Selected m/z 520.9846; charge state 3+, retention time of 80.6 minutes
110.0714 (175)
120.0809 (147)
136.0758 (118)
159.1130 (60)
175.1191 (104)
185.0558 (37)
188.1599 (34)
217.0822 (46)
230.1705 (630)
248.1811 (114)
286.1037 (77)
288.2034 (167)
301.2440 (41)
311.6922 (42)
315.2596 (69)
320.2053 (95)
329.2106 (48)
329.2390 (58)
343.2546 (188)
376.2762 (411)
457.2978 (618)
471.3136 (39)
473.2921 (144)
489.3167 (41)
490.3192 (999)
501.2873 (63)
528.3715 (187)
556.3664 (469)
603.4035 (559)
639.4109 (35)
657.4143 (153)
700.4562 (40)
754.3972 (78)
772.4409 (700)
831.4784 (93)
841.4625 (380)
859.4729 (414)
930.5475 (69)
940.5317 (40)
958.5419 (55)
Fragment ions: 376.2762 is y1; 490.3192 is y2; 603.4035 is y3; 343.2546 is b1; 457.2978 is b2; 556.3664 is b3; 657.4143 is b4; 772.4409 is b5; 859.4729 is b6; 958.5419 is b7; 473.2921 is y2-NH3; 841.4625 is b6-H2O; 940.5317 is b7-H2O; 315.2596 is a1; 528.3715 is a3; 831.4784 is a6; 930.5475 is a7; 217.0822 is internal TD; 230.1705 is tag ion
Match: (tmt)-LNVTDSVINK(tmt)
Reliability: 0.99
Molecular formula: C63[13C]8H123N15[15N]2O21; Theoretical neutral mass: 1559.9289 Da; Precursor error: +2.0 ppm; Bonds covered: 9 of 9; Protein: Serine/threonine-protein kinase RIO1 (RIOK1, Q9BRS2); Protein's organism: Homo sapiens; Order not shown by the fragments: none

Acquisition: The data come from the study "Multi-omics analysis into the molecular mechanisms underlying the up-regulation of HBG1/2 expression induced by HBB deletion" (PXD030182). The specimen is from Homo sapiens. Experimental condition: strain: HUDEP2; material: cells; mixed conditions: wild type and HBB knockout. Enzymatic digestion was performed using trypsin. For these measurements the instrument was LTQ Orbitrap and fragmentation was done by HCD.